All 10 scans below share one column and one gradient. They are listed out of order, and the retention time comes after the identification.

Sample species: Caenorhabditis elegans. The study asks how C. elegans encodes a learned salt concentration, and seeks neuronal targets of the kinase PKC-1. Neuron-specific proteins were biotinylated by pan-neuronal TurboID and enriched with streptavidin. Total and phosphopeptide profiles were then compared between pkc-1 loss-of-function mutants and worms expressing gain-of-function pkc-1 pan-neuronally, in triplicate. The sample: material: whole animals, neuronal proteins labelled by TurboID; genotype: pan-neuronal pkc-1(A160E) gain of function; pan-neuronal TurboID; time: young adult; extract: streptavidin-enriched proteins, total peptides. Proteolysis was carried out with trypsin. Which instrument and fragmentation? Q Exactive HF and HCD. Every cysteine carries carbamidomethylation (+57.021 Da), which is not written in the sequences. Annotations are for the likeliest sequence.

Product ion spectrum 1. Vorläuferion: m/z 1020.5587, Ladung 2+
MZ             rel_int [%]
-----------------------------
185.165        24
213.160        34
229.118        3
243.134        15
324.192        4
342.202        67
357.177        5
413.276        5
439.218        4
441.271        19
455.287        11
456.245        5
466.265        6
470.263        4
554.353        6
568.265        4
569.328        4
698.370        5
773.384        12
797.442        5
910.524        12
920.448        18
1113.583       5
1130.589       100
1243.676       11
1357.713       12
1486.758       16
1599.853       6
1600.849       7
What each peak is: y4 466.265 | y7 773.384 | y8 920.448 | y10 1130.589 | y11 1243.676 | y12 1357.713 | y13 1486.758 | y14 1599.853 | b2 213.160 | b3 342.202 | b4 441.271 | b5 554.353 | b7 797.442 | b8 910.524 | b3-H2O 324.192 | a2 185.165 | a4 413.276 | int(EV) 229.118 | int(LE) 243.134 | int(LEN) 357.177 | int(LEVL) 455.287 | int(VLEN) 456.245 | int(LENI) 470.263 | y14 13C 1600.849
Ranked matches: {"VLEVLENIPIFGSYTFAK": 0.99}
Recorded at 157.6 min

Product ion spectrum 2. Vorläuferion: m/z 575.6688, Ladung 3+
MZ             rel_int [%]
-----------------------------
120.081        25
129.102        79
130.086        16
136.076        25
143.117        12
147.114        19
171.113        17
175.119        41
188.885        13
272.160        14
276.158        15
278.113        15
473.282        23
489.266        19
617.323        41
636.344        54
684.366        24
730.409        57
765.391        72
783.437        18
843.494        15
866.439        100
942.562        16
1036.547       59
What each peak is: y1 147.114 | y2 276.158 | y5 489.266 | y6 617.323 | y7 730.409 | y8 843.494 | y9 942.562 | b7 684.366 | b8 783.437 | y1-H2O 129.102 | y1-NH3 130.086
Ranked matches: {"SKVPANSVVLLQGGVEK": 0.99}
Likely co-fragmented peptide: LGLTEYQAVR (2+, m/z 575.32): b2 171.113 | y1 175.119 | y4 473.282 | y5 636.344 | y6 765.391 | y7 866.439 | y9 1036.547
Recorded at 86.4 min

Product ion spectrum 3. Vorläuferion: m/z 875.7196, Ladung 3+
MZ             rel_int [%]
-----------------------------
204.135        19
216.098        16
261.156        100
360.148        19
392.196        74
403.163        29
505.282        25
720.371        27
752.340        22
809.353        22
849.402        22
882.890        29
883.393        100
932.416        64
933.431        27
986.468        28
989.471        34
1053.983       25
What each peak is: y2 204.135 | y3 261.156 | y4 392.196 | y5 505.282 | y7 720.371 | y8 849.402 | y9 986.468 | y14++ 809.353 | y15++ 882.890 | y16++ 932.416 | b4 360.148 | int(NT) 216.098 | int(CEL) 403.163
Ranked matches: {"GSNTCELVFDNCEIHESQIMGGK": 0.99}
Recorded at 105.0 min

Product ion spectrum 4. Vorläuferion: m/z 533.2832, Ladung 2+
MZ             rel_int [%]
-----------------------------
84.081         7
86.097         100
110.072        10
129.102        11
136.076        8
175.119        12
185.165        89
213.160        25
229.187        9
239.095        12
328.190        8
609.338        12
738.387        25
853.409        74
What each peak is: y1 175.119 | y5 609.338 | y6 738.387 | y7 853.409 | b2 213.160 | b3 328.190 | a2 185.165 | imm L/I 86.097 | imm Y 136.076
Ranked matches: {"LVDEAVTYR": 0.99}
Recorded at 72.6 min

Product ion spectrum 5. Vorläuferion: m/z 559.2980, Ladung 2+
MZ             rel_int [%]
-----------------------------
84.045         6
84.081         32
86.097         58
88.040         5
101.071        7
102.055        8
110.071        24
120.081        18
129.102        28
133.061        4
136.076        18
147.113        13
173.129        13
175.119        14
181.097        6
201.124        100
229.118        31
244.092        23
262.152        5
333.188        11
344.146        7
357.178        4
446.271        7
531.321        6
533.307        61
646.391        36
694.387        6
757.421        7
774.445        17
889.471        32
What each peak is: y1 175.119 | y2 262.152 | y3 333.188 | y4 446.271 | y5 533.307 | y6 646.391 | y7 774.445 | y8 889.471 | b2 229.118 | b3 344.146 | y7-NH3 757.421 | a1 88.040 | a2 201.124 | int(DQ) 244.092 | int(LDQ) 357.178 | imm Q-NH3 84.045 | imm L/I 86.097 | imm Q 101.071
Ranked matches: {"DLDQLSLASR": 0.99}
Recorded at 90.4 min

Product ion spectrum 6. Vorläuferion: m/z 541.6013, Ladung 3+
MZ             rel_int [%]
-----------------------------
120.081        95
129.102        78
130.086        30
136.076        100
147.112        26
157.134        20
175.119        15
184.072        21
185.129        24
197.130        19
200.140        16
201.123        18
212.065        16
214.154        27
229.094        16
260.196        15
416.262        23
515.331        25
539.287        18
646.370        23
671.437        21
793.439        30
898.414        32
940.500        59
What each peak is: y1 175.119 | y3 416.262 | y4 515.331 | y5 646.370 | y6 793.439 | y7 940.500 | y8++ 539.287 | b2 229.094 | b2-NH3 212.065 | imm F 120.081 | imm Y 136.076
Ranked matches: {"NNYGPHFFMVQLR": 0.99}
Recorded at 114.6 min

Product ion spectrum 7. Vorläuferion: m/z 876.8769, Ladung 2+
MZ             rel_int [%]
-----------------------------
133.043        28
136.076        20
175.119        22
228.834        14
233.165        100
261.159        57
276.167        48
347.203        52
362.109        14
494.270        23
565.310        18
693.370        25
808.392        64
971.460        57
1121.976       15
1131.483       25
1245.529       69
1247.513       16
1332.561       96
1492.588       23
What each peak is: y1 175.119 | y2 276.167 | y3 347.203 | y4 494.270 | y5 565.310 | y6 693.370 | y7 808.392 | y8 971.460 | y9 1131.483 | y10 1245.529 | y11 1332.561 | y12 1492.588 | b2 261.159 | a2 233.165 | int(CSN) 362.109 | imm C(cam) 133.043 | imm Y 136.076
Ranked matches: {"IFCSNCYDQAFATR": 0.99}
Recorded at 95.5 min

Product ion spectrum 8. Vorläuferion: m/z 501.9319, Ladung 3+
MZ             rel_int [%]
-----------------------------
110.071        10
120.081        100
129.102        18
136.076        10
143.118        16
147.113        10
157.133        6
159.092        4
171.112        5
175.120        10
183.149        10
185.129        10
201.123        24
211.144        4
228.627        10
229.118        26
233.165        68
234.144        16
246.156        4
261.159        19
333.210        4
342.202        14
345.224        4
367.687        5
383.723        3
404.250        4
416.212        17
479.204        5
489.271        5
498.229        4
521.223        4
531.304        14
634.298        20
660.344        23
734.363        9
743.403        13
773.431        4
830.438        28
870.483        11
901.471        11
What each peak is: y1 175.120 | y2 246.156 | y3 345.224 | y4 531.304 | y5 660.344 | y6 773.431 | y7 870.483 | b4 521.223 | imm W 159.092
Ranked matches: {"KCTMIPIEWVAR": 0.99}
Recorded at 109.9 min

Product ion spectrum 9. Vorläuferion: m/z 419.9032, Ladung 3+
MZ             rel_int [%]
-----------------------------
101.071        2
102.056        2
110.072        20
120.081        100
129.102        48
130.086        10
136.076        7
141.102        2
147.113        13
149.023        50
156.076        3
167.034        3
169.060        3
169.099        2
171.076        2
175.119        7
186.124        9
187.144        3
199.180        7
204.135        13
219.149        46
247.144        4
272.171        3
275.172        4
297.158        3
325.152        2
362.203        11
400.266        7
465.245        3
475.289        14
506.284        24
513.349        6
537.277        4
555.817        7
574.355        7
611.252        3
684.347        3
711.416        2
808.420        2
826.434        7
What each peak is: y1 147.113 | y2 204.135 | y3 275.172 | y4 362.203 | y5 475.289 | y6 574.355 | y7 711.416 | y8 826.434 | y10++ 506.284 | y11++ 555.817 | b2 247.144 | b6 684.347 | y1-H2O 129.102 | y1-NH3 130.086 | y2-H2O 186.124 | a2 219.149 | int(DHVL) 465.245 | imm H 110.072 | imm F 120.081
Ranked matches: {"FVGKDHVLSAGK": 0.99}
Recorded at 62.7 min

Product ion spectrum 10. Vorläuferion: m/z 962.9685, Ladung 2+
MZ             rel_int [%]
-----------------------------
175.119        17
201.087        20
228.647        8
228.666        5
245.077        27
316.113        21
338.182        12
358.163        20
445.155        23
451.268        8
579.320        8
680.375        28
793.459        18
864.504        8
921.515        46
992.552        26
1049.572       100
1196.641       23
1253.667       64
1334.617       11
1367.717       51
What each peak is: y1 175.119 | y2 338.182 | y3 451.268 | y5 579.320 | y6 680.375 | y7 793.459 | y8 864.504 | y9 921.515 | y10 992.552 | y11 1049.572 | y12 1196.641 | y13 1253.667 | y14 1367.717 | b2 201.087 | b3 316.113 | b4 445.155 | int(ED) 245.077 | int(DEL) 358.163
Ranked matches: {"AEDELNGFGAGALTGAIYR": 0.90}
Recorded at 120.0 min